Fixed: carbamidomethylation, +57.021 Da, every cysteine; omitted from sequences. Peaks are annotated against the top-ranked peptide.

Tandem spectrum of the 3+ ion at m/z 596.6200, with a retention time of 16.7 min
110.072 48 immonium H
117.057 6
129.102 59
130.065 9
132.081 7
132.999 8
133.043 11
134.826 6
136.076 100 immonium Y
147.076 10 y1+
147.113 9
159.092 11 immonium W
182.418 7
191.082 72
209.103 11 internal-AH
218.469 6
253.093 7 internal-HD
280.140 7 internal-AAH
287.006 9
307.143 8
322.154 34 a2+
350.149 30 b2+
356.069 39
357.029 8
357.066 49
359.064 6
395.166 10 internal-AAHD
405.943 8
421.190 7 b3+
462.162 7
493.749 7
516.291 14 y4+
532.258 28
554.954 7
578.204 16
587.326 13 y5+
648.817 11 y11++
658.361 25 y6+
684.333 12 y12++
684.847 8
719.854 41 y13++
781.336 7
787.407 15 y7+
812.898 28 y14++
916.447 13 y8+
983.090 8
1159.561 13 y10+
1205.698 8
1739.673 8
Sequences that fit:
1. YWAAHDKEEAANRVQ 0.99
Error: -0.3 ppm | Share of listed intensity explained: 52% | Cleavages seen: 11 of 14 | Protein match: Contactin-1 (CNTN1, Q12860) | Position in protein: 844-858 | Protein's organism: Homo sapiens | Neutral mass: 1786.838 Da

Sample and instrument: The sample was obtained from Homo sapiens. The data were collected using HCD fragmentation.